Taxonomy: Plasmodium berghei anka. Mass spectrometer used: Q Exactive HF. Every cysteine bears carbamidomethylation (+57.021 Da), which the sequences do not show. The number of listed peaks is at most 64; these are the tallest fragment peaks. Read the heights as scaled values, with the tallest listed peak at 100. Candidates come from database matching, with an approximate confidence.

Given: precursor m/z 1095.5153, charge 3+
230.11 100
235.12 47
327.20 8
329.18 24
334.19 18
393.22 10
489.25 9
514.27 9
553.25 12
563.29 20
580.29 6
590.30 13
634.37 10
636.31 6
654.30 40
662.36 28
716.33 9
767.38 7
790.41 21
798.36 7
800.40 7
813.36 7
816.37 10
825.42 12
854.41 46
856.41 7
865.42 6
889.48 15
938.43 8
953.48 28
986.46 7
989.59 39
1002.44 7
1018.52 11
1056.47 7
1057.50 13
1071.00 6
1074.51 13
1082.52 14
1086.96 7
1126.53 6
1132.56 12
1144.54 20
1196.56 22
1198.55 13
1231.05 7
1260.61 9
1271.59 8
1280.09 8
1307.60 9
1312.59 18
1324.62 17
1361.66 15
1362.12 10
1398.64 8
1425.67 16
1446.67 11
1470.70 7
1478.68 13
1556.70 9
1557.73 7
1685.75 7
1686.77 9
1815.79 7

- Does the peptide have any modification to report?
  Yes. Present: oxidation on M26.

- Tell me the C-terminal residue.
  Lysine, K.

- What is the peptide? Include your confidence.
  TQVPHVYTMSPTKEEMTQNEVSITCM[Oxidation]VK
How sure: almost certain, 99%

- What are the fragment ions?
  b2 (230.11), int(PH) (235.12), y7 (854.41), y5 (654.30), b6 (662.36), y8 (953.48), b3 (329.18), y10 (1196.56), y7-64 (790.41), b5 (563.29), b10 (1144.54), int(VPH) (334.19), y11 (1324.62), y12 (1425.67), y12-64 (1361.66), y8-64 (889.48), y9 (1082.52), y5-64 (590.30), y25(2+) (1478.68), b9 (1057.50), b7 (825.42), y4 (553.25), y10-64 (1132.56), y9-64 (1018.52), b25(2+) (1446.67), y3 (393.22), a6 (634.37), y13 (1556.70), int(PTKEEM) (716.33), y11-64 (1260.61), y14+i (1686.77), y11-17 (1307.60), y4-64 (489.25), int(PTK) (327.20), y6 (767.38), y14 (1685.75), b15-17(2+) (856.41), b14(2+) (800.40), y18(2+) (1071.00), b10-18 (1126.53)

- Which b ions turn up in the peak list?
  b2, b3, b5, b6, b7, b9, b10, b14 and b25.

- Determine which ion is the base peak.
  Ion b2 is the peak at m/z 230.11: the first 2 residues (TQ), charge 1+.